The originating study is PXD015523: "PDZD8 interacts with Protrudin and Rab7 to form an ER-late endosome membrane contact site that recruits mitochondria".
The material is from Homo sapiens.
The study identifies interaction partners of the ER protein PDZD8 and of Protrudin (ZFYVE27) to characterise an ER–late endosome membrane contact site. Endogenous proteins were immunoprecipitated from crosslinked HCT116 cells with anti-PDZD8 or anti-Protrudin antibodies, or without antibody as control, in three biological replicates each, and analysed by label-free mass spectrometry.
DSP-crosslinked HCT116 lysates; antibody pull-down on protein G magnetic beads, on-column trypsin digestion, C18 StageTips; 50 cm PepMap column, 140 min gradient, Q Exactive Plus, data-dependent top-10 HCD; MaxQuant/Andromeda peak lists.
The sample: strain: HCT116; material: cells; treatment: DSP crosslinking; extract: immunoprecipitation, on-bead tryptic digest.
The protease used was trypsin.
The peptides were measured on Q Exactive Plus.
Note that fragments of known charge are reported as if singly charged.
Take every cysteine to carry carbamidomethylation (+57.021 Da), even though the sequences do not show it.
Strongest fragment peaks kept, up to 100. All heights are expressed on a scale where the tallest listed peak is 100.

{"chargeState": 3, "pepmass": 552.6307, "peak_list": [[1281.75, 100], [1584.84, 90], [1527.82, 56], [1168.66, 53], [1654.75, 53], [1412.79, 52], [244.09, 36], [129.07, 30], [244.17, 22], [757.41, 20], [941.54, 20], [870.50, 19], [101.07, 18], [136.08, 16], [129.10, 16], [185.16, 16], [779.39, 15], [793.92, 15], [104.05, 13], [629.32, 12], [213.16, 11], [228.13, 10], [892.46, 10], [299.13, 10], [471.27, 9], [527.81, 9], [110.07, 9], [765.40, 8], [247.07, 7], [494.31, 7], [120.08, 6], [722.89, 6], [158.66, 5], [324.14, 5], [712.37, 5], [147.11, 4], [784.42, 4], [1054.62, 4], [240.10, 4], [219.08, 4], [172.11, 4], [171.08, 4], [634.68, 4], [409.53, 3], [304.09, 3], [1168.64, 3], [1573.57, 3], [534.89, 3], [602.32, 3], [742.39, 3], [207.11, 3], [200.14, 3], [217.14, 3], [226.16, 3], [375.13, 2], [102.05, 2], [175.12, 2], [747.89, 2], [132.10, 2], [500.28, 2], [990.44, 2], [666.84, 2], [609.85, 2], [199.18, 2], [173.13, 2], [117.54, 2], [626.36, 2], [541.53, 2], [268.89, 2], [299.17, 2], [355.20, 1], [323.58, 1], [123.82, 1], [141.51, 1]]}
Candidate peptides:
#1 AGDMLNLALKEQQPK	99%
Modified residues: none
Elemental formula: C71H122N20O23S
Calculated mass: 1654.8712 Da
Precursor error: -0.6 ppm
Matched intensity: 70%
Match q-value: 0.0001
Taxon: Homo sapiens
Peak identities: a2+ = 101.07; immonium E = 102.05; immonium M = 104.05; b2+ = 129.07; y1-H2O+ = 129.10; y1+ = 147.11; LN-CO internal = 200.14; DM-CO internal = 219.08; y2-H2O+ = 226.16; LN internal = 228.13; b3+ = 244.09; y2+ = 244.17; DM internal = 247.07; NLA internal = 299.17; GDM internal = 304.09; y3-NH3+ = 355.20; b4+ = 375.13; y8++ = 471.27; y4+ = 500.28; y9++ = 527.81; y5+ = 629.32; y6+ = 757.41; y7+ = 870.50; y8+ = 941.54; y9+ = 1054.62; y10+ = 1168.66; y11+ = 1281.75; y12+ = 1412.79; y13+ = 1527.82; y14+ = 1584.84